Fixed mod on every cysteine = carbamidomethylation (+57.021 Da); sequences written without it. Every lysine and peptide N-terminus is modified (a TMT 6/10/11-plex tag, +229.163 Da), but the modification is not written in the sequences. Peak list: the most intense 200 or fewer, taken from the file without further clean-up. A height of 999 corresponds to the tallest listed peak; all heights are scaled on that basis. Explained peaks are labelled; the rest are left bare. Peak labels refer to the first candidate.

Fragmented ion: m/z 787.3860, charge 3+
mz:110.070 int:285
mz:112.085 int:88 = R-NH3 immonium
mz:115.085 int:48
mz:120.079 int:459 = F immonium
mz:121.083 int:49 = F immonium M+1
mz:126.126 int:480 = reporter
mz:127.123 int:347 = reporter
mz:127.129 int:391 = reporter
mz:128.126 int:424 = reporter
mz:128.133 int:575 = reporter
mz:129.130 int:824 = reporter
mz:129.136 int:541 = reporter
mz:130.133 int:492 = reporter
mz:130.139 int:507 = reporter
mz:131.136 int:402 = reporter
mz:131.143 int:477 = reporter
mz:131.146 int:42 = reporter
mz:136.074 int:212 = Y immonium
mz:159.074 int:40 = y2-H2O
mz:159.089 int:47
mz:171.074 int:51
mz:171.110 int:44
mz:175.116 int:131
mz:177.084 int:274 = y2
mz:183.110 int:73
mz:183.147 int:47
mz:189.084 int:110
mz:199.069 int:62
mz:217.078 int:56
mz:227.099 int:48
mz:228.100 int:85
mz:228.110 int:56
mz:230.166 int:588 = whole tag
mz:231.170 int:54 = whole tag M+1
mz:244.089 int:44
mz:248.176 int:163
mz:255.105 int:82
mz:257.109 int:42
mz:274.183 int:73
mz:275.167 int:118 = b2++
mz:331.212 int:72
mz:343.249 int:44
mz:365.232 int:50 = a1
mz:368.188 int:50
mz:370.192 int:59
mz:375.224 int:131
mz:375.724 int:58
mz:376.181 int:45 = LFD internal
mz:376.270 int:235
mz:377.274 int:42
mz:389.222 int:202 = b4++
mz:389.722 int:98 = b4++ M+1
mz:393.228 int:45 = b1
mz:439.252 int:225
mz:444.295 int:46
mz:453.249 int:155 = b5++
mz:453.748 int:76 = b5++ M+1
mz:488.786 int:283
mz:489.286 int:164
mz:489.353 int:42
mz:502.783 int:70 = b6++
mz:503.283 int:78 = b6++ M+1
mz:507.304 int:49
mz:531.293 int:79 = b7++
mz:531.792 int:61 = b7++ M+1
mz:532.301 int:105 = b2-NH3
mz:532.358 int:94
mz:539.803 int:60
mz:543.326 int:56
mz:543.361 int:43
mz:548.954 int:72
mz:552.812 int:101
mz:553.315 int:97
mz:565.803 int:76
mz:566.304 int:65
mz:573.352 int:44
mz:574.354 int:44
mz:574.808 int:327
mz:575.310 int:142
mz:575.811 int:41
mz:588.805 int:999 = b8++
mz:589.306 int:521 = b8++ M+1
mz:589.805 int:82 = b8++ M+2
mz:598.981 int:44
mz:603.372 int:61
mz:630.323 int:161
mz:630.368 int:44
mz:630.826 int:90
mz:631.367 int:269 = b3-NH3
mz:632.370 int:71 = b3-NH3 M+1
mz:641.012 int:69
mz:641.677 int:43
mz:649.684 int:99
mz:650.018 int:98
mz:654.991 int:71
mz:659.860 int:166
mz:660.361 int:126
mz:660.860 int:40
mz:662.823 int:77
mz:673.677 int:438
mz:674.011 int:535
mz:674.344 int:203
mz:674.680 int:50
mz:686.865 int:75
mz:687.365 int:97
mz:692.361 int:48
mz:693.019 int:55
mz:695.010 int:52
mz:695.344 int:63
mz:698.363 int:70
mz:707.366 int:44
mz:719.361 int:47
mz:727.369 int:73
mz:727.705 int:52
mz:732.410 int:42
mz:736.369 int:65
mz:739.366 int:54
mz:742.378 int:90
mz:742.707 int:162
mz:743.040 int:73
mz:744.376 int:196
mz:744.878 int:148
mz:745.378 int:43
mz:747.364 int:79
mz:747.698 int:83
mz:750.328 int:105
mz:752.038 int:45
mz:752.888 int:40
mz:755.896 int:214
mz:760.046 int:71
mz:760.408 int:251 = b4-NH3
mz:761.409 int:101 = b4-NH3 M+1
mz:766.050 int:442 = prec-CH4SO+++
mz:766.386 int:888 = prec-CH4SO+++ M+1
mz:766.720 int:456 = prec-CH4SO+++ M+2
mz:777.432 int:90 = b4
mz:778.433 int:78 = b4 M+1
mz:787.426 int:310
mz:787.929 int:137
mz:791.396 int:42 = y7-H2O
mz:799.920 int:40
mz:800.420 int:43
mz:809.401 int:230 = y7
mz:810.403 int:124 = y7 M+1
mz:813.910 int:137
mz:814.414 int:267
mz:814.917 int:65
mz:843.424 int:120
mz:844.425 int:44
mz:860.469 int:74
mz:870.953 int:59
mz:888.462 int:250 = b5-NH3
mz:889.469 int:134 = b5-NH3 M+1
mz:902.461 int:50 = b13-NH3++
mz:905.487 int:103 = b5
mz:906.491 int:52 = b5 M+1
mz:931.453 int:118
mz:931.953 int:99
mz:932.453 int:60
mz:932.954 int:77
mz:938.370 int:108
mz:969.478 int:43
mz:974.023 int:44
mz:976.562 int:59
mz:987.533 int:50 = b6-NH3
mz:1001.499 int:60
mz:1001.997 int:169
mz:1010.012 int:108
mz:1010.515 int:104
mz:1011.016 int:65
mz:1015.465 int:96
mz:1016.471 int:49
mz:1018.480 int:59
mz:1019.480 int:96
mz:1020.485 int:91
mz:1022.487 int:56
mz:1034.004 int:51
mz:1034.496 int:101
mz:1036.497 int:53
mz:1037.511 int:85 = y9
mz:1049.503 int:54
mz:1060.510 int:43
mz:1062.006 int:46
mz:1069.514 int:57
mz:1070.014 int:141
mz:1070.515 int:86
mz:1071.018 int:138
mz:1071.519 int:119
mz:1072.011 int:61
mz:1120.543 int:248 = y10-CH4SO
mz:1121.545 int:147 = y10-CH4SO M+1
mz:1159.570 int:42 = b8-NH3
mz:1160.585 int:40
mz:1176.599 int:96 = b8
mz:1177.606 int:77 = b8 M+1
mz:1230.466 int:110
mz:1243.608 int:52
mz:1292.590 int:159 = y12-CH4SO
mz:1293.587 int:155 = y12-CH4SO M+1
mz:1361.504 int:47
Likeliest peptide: YRVEQVGDM[+15.9949]IDRLFDTSA [99%]
Theoretical neutral mass: 2359.1681 Da | Mass error: -13.5 ppm | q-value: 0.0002 | Observed mass: 2359.136 Da | Residues whose order the peaks leave open: V3-E4, I10-D11, R12-T16, S17-A18

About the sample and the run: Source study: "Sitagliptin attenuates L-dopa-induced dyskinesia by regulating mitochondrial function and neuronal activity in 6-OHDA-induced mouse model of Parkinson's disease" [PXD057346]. Sample from Mus musculus. Conditions of this sample: run type: fraction series; material: striatum; mixed conditions: vehicle + L-dopa and sitagliptin + L-dopa; fraction: fraction 09. Digested with trypsin. Instrument: Orbitrap Exploris 240; fragmentation: HCD.